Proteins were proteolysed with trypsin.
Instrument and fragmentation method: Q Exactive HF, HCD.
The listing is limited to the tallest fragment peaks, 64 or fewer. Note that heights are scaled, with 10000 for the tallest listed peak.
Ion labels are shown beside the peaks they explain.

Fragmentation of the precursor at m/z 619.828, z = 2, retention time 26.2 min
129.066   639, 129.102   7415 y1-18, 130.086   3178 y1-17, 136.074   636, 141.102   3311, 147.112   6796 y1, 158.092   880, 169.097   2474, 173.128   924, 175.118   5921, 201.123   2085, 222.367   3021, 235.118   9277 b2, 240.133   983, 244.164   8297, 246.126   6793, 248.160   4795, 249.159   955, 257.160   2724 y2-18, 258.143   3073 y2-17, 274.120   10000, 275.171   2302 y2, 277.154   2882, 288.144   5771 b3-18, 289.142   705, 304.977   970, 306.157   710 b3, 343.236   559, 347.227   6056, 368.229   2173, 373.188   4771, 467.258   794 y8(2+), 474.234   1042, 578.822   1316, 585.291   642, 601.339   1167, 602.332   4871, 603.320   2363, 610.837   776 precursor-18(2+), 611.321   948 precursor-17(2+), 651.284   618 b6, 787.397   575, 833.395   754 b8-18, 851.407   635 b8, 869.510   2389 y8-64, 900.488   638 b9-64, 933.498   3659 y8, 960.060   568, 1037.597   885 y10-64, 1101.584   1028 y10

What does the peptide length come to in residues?
The peptide has 11 residues.

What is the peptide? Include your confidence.
1. HPAPTM(+15.99)LSIQK, probability 0.99

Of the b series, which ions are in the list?
b2, b3, b6 and b8.

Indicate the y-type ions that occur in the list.
y1, y2, y8 and y10.